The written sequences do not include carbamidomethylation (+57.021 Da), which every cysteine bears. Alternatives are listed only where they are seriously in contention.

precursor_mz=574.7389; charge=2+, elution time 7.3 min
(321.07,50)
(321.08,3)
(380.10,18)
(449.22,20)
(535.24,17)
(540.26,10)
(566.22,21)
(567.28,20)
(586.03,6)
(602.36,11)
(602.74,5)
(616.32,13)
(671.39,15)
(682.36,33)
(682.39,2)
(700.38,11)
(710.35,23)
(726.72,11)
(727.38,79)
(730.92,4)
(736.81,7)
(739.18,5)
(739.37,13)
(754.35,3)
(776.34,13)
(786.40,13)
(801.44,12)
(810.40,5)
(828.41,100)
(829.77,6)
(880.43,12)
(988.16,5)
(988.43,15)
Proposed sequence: CCPGSPDIDK
Probability correct: 60%
Not ruled out: none close
Precursor neutral mass: 1147.463 Da
Fragment assignments:
  828.41 y8
  988.43 y9
  321.07 b2
  810.40 y8-H2O
  566.22 prec-NH3++

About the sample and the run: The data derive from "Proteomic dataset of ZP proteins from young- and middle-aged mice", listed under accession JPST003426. The sample was obtained from Mus musculus. Sample conditions: material: zona pellucida from MII oocytes. Protease used: trypsin.